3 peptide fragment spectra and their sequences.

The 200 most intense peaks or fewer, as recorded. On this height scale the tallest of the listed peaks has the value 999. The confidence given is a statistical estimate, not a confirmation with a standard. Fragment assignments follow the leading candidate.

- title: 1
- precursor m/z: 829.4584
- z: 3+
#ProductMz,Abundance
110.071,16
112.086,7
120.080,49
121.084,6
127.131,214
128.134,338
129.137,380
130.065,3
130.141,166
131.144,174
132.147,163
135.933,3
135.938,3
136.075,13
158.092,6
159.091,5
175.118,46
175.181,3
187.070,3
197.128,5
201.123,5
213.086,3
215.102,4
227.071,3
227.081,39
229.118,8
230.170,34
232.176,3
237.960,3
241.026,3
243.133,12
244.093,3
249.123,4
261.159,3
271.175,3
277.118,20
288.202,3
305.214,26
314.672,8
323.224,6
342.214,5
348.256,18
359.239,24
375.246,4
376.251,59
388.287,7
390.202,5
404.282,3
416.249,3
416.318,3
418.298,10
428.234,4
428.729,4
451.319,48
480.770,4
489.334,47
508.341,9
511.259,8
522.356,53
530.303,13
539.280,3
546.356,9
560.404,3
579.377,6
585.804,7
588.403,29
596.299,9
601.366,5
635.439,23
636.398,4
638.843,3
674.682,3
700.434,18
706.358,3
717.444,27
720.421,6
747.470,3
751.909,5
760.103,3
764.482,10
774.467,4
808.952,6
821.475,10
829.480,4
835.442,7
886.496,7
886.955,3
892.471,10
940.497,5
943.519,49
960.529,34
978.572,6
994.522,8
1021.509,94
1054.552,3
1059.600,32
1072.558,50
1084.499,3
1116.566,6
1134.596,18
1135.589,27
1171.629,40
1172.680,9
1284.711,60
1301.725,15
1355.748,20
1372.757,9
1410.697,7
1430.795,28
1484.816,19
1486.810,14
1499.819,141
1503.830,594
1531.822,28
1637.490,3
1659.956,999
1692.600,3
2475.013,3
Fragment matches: 112.09 (Imm-R-NH3), 127.13 (reporter), 128.13 (reporter), 129.14 (reporter), 130.14 (reporter), 131.14 (reporter), 132.15 (reporter), 158.09 (y1-NH3), 175.12 (y1), 271.18 (y2-NH3), 288.20 (y2), 305.21 (whole tag), 342.21 (y3-NH3), 348.26 (a1), 359.24 (y3), 376.25 (b1), 489.33 (b2), 560.40 (a3), 588.40 (b3), 717.44 (b4)
Leading candidate: [TMTpro]-AIVENPMLNGETIRLDGAIR
How sure: good
Modified residues: a TMTpro tag on the N-terminus
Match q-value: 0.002

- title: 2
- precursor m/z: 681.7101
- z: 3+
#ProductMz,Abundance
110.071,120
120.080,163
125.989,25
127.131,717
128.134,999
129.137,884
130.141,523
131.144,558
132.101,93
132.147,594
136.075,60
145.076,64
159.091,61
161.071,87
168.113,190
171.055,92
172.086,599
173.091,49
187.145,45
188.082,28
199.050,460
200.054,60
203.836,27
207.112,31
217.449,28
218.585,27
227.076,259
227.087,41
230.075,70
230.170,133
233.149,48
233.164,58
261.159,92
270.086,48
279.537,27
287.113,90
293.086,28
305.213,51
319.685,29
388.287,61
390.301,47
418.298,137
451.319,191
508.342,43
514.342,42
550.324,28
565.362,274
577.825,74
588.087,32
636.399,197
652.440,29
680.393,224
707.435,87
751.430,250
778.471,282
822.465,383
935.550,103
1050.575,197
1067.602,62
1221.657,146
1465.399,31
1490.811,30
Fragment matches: 120.08 (Imm-F), 127.13 (reporter), 128.13 (reporter), 129.14 (reporter), 130.14 (reporter), 131.14 (reporter), 132.15 (reporter), 159.09 (Imm-W), 305.21 (whole tag), 451.32 (y1), 508.34 (y2), 636.40 (y3), 751.43 (y4), 822.47 (y5), 935.55 (y6), 1221.66 (b7)
Leading candidate: [Acetyl]-K[TMTpro]DFGQWLADQGK[TMTpro]
How sure: good
Modified residues: acetylation on the N-terminus, a TMTpro tag on K1 and a TMTpro tag on K12
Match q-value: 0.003

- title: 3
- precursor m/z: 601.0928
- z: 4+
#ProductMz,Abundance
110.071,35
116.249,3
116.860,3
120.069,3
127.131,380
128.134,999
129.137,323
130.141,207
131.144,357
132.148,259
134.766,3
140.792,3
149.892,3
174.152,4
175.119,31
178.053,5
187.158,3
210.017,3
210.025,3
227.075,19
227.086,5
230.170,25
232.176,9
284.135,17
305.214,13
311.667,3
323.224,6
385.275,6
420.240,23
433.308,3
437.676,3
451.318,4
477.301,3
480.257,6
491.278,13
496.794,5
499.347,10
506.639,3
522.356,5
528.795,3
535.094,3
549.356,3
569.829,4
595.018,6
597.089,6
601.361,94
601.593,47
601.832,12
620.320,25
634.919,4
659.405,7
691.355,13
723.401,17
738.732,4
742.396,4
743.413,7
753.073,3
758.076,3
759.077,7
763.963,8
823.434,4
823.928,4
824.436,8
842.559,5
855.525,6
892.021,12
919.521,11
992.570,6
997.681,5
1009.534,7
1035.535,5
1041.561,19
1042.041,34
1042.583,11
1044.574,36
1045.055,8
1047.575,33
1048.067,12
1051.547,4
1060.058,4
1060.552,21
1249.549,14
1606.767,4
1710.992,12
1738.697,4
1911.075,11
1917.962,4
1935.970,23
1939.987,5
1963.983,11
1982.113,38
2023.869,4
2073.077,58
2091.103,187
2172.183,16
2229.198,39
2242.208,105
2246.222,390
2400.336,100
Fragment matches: 127.13 (reporter), 128.13 (reporter), 129.14 (reporter), 130.14 (reporter), 131.14 (reporter), 132.15 (reporter), 175.12 (y1), 305.21 (whole tag), 420.24 (b1), 491.28 (b2), 620.32 (b3), 691.36 (b4), 1249.55 (b9), 1710.99 (y9), 1911.08 (y11), 1982.11 (y12)
Leading candidate: [TMTpro]-DAEANAEEDK[TMTpro]K[TMTpro]LR
How sure: good
Modified residues: a TMTpro tag on the N-terminus, a TMTpro tag on K10 and a TMTpro tag on K11
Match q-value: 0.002

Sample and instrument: Enzymatic digestion was performed using trypsin. What were the spectra measured on? Orbitrap Exploris 480. Multiply charged fragments may be listed at their singly charged m/z, since the data were charge-deconvoluted.